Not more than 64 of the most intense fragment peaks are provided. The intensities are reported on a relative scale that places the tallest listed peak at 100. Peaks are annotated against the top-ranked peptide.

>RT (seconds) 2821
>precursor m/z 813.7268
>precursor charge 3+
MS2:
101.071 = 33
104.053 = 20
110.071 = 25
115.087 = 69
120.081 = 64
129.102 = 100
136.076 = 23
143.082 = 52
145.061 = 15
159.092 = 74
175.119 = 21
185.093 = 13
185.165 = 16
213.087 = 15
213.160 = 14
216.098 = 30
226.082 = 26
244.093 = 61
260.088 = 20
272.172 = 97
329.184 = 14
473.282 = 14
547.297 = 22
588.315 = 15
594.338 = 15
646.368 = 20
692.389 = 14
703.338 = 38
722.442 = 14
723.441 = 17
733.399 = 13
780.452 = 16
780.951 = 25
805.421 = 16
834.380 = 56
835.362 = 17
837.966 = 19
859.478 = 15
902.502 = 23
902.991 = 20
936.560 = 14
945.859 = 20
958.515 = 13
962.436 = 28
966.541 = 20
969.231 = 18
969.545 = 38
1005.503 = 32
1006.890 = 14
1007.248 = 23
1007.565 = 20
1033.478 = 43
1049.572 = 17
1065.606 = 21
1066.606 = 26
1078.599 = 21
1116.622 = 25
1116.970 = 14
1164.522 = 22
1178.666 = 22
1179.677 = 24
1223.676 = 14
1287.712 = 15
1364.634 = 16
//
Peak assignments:
- y1 +R, 175.119
- y4 +NIA, 473.282
- y5 +D, 588.315
- y6 +D, 703.338
- y7 +M, 834.380
- y8 +Q, 962.436
- y9 +A, 1033.478
- y10 +M, 1164.522
- y12 +SI, 1364.634
- y19++, 1005.503
- b2 +EN, 244.093
- b2-H2O, 226.082
- a2, 216.098
- int(PGAAHL), 547.297
- imm Q, 101.071
- imm M, 104.053
- imm H, 110.071
- imm W, 159.092
Best candidate: ENWPGAAHLVSIMAQMDDNIAR (near certain, 99%)
PTMs: none | Elemental formula: C104H163N31O33S2 | Calculated monoisotopic mass: 2438.1471 Da | Intensity explained: 34% | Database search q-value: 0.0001 | Protein match: Uncharacterized protein (Amuc_0126, B2ULS6) | Protein's organism: Akkermansia muciniphila

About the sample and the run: The specimen is from Akkermansia muciniphila ATCC BAA-835. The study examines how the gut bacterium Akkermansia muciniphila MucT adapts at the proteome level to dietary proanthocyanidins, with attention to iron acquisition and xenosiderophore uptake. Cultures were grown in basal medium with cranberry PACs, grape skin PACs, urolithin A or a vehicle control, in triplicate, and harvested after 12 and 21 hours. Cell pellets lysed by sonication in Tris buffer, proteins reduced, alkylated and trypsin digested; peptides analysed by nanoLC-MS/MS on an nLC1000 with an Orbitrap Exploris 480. The sample: strain: MucT (ATCC BAA-835); material: cells; medium: basal medium; treatment: vehicle control; time: 12 h. Peptides were generated by digestion with trypsin. Acquisition: HCD on Orbitrap Exploris 480.